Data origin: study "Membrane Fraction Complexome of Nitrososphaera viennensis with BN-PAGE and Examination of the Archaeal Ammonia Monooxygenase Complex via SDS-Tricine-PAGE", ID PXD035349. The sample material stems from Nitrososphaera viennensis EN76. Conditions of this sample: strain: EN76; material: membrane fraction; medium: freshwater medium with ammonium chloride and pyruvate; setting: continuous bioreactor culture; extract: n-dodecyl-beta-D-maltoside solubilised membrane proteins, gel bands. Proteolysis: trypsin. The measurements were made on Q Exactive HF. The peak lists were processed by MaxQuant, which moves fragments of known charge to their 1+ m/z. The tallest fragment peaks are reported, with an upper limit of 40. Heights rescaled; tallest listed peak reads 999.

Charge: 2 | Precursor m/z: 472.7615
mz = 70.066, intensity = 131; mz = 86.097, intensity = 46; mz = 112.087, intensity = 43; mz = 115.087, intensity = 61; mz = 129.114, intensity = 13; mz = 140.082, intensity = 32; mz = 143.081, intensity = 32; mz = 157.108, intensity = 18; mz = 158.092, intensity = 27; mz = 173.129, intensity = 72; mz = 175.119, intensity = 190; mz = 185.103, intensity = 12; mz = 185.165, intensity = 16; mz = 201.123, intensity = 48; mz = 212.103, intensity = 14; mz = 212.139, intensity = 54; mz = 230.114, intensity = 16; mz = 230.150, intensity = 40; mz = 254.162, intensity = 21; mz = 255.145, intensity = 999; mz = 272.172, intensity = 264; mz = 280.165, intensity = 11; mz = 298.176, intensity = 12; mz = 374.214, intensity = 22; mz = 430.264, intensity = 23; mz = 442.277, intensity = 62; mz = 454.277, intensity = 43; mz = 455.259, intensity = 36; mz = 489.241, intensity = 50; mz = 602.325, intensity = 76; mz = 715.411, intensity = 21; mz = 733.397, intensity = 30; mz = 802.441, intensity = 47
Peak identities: 86.097 is immonium L/I | 112.087 is immonium R-NH3 | 115.087 is a2 | 129.114 is immonium R | 143.081 is b2 | 157.108 is y1-H2O | 158.092 is y1-NH3 | 175.119 is y1 | 212.103 is b3-H2O | 230.114 is b3 | 374.214 is y3 | 489.241 is y4 | 602.325 is y5 | 715.411 is y6 | 802.441 is y7
Shortlist:
#1 AASLLDQAR - 0.99
Intensity explained: 26%
From protein: Putative Uncharacterized membrane-associated protein (NVIE_015120, A0A060HRC9)
Position in protein: 295-303
Species: Nitrososphaera viennensis
Residues whose order the peaks leave open: Q7-A8